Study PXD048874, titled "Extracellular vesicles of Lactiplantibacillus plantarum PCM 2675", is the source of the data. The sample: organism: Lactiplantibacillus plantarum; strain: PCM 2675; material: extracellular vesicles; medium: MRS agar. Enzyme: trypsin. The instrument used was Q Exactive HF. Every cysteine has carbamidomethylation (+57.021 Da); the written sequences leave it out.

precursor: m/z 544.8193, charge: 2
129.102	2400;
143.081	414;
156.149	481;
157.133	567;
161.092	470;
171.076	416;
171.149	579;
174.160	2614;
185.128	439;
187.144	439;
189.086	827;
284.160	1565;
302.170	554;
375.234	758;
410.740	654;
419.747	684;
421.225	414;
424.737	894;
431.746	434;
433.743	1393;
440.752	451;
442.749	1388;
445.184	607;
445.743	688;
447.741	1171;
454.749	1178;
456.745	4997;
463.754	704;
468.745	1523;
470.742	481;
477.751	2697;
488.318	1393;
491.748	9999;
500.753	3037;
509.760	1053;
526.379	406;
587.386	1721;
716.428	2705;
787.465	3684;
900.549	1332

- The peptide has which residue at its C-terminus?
  Arginine [R].

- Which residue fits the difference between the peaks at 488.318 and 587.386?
  A difference of 99.068 is observed; it matches valine (V), residue mass 99.068.

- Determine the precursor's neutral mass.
  Neutral mass = 2 × (m/z − 1.00728) = 1087.624 Da.

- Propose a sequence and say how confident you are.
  {"STLAEVISLR": 0.99}

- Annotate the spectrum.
  161.092 [a2], 171.076 [b2-18], 189.086 [b2], 284.160 [b3-18], 302.170 [b3], 375.234 [y3], 488.318 [y4], 587.386 [y5], 716.428 [y6], 787.465 [y7], 900.549 [y8]

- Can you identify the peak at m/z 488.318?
  m/z: 488.318 | Ion: y4 | Description: the last 4 residues (ISLR), charge 1+